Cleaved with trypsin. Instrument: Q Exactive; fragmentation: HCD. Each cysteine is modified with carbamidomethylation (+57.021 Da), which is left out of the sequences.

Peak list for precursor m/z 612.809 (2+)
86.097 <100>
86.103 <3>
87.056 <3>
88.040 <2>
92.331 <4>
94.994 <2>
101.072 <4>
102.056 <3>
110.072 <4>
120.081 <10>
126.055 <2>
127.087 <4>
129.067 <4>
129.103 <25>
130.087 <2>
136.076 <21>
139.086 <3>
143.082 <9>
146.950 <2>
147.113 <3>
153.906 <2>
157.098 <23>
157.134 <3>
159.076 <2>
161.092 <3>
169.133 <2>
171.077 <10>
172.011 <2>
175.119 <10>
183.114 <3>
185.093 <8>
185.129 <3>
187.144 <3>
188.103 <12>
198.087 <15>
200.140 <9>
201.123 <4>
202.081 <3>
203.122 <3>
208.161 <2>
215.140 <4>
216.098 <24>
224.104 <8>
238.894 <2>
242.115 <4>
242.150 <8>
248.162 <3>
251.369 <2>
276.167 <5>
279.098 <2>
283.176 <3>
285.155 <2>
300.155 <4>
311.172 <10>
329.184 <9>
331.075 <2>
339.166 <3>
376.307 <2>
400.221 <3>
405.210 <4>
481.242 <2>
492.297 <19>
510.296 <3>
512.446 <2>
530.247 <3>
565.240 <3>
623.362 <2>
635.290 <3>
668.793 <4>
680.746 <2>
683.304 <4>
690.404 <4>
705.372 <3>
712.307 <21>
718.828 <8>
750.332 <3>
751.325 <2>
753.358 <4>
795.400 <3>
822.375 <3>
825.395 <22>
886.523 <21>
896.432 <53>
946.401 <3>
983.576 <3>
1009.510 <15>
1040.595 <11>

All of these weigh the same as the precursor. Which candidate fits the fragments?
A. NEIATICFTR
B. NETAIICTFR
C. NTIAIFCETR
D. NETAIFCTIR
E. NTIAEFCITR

Candidate C. The b and y ion matches total 2 for A, 1 for B, 11 for C, 1 for D and 8 for E.

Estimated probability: 99%
Ion assignments: {"immonium L/I": 86.097, "a1": 87.056, "immonium E": 102.056, "immonium F": 120.081, "int(IA-CO)": 157.134, "y1": 175.119, "int(IA)": 185.129, "int(TI-CO)": 187.144, "a2": 188.103, "b2-H2O": 198.087, "int(TI)": 215.140, "b2": 216.098, "y2": 276.167, "b3-H2O": 311.172, "b3": 329.184, "b4": 400.221, "y3": 405.210, "y4": 565.240, "y5": 712.307, "y6": 825.395, "y7": 896.432, "y8": 1009.510}